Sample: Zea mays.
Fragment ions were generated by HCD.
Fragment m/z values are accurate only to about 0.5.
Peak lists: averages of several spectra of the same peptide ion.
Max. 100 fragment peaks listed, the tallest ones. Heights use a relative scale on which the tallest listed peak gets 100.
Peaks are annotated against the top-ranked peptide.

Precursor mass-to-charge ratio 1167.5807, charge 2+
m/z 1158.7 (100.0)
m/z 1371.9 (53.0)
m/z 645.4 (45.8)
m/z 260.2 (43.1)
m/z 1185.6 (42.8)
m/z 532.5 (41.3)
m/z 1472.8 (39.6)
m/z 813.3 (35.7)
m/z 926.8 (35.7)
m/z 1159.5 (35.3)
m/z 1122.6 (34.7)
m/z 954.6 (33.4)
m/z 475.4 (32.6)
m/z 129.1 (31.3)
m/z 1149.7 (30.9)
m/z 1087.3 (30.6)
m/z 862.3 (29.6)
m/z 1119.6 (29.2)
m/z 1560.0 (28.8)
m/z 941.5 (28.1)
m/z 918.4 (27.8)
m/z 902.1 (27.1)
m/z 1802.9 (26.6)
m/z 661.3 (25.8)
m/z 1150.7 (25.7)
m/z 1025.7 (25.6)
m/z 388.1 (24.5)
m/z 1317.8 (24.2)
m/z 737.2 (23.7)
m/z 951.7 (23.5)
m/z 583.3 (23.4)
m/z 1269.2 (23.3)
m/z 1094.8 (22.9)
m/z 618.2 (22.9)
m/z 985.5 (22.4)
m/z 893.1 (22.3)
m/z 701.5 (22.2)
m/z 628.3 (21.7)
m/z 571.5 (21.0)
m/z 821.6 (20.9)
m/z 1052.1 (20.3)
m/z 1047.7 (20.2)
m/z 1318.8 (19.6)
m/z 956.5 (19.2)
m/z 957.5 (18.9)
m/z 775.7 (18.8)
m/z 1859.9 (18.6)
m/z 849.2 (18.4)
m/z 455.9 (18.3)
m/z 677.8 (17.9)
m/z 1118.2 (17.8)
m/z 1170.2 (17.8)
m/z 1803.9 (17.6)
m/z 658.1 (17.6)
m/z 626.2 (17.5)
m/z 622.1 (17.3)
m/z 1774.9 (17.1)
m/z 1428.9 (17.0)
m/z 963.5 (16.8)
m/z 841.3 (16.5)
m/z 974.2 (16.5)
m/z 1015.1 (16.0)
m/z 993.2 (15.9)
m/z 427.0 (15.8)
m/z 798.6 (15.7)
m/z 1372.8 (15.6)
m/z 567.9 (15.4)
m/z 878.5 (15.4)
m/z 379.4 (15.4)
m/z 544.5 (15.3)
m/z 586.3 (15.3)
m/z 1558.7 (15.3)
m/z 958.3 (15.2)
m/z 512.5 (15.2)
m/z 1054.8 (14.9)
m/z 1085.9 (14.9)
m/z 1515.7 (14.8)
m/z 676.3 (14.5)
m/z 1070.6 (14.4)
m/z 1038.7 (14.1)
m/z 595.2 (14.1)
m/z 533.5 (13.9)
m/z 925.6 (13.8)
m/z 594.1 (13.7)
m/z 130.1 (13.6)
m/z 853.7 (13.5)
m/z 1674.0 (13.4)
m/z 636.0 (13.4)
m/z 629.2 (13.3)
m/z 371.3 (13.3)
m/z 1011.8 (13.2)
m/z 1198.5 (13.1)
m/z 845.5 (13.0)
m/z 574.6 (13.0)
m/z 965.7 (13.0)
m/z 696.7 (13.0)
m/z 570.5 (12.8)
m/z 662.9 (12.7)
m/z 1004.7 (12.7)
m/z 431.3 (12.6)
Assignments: 260.2 -> y2+ +LK; 475.4 -> y4+ +SQ; 532.5 -> y5+ +G; 661.3 -> y6+ +E; 775.7 -> y7+ +N; 862.3 -> y8+ +S; 963.5 -> y9+ +T; 1149.7 -> y11+ +SV; 1052.1 -> y20++; 645.4 -> b6+; 841.3 -> b8+ +PV; 954.6 -> b9+ +I; 1025.7 -> b10+ +A; 1185.6 -> b11+ +C[+57.0215]; 1371.9 -> b13+ +SV; 1472.8 -> b14+ +T; 1560.0 -> b15+ +S; 1674.0 -> b16+ +N; 1802.9 -> b17+ +E; 1859.9 -> b18+ +G; 129.1 -> y1-H2O+; 371.3 -> y3-NH3+; 628.3 -> b6-NH3+; 388.1 -> b4+ or y3+; 845.5 -> y8-NH3+ or y16++; 974.2 -> y18++ or b19++; 1158.7 -> prec-H2O++; 533.5 -> y5+ isotope; 1150.7 -> y11+ isotope; 1372.8 -> b13+ isotope; 1803.9 -> b17+ isotope
Proposed peptide: AC[+57.0215]GVTRPVIAC[+57.0215]SVTSNEGSQLK
Confidence: 99%
PTMs: carbamidomethylation on C2 and carbamidomethylation on C11 | Monoisotopic mass: 2333.1468 Da | Cleavages seen: 13 of 21 | Residues whose order the peaks leave open: A1-C2, G3-R6, P7-V8, S12-V13, S19-Q20, L21-K22